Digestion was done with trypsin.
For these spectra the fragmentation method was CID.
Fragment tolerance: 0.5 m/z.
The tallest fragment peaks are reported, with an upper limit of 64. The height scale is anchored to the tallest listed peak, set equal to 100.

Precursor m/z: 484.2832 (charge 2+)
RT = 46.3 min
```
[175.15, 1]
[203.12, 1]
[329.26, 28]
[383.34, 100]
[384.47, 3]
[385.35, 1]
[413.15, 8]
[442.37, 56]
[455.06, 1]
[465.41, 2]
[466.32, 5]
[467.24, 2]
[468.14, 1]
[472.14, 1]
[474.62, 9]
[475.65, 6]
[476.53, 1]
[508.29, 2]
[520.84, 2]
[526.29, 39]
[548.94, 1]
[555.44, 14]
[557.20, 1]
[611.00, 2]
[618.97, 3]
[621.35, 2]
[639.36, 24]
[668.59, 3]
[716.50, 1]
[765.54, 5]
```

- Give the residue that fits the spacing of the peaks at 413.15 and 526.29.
  It works out to 113.14, which fits leucine or isoleucine (L/I) (residue mass 113.08).

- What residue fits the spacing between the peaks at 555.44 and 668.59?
  The peaks are 113.15 apart, matching leucine or isoleucine (L/I) with residue mass 113.08.

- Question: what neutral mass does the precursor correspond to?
  With 1.00728 as the proton mass, (m/z − 1.00728) × 2 = 966.552 Da.

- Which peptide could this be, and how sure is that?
  SDPLLLPGR 0.99

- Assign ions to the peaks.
  383.34 [y(7)^2+], 442.37 [y(4)], 526.29 [b(5)], 329.26 [y(3)], 639.36 [b(6)], 555.44 [y(5)], 413.15 [b(4)], 668.59 [y(6)], 621.35 [b(6)-H2O], 508.29 [b(5)-H2O], 203.12 [b(2)]

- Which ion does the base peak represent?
  The peak at m/z 383.34 belongs to y(7)^2+, i.e. the last 7 residues (PLLLPGR), charge 2+.